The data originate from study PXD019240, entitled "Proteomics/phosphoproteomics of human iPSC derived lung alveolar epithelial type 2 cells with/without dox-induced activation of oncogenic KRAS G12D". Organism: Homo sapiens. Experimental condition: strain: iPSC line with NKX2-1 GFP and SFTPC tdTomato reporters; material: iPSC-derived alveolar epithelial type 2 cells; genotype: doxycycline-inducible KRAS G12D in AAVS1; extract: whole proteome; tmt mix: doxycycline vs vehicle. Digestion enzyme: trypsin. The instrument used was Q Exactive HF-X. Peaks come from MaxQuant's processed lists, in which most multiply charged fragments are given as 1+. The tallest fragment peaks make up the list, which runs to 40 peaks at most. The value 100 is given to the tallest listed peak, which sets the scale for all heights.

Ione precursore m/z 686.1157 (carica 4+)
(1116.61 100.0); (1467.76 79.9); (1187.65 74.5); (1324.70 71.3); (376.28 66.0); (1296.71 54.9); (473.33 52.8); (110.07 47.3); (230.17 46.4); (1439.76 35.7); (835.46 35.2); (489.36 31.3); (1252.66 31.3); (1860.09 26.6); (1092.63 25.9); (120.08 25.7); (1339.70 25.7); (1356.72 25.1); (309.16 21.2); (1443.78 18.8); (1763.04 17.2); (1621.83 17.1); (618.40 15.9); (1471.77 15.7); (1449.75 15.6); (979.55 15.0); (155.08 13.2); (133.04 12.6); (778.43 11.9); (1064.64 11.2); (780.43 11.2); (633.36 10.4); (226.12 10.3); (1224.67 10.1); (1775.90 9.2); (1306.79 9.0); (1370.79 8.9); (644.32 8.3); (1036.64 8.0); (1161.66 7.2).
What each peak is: 376.28: y1; 489.36: y2; 618.40: y3; 778.43: y4; 835.46: y5; 979.55: b4; 1092.63: b5; 1252.66: b6; 1339.70: b7; 1467.76: b8; 1621.83: b10; 1471.77: y12-H2O; 1449.75: b8-H2O; 1775.90: b12-H2O; 1064.64: a5; 1224.67: a6; 1439.76: a8; 226.12: int(PGA); 133.04: imm C(cam); 230.17: whole tag
Shortlist:
1. (+229.16)-MK(+229.16)C(+57.02)TLC(+57.02)SQPGATIGC(+57.02)EIK(+229.16), 99%
PTMs: a TMT 6/10/11-plex tag on the N-terminus, a TMT 6/10/11-plex tag on K2, carbamidomethylation on C3, carbamidomethylation on C6, carbamidomethylation on C15 and a TMT 6/10/11-plex tag on K18
Calculated mass: 2740.4353 Da
Error: -0.6 ppm
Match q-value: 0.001
Protein match: PHD finger protein 6 (PHF6, Q8IWS0)
Taxon: Homo sapiens
Stretches of unproven order: M1-T4, P9-G10, A11-I13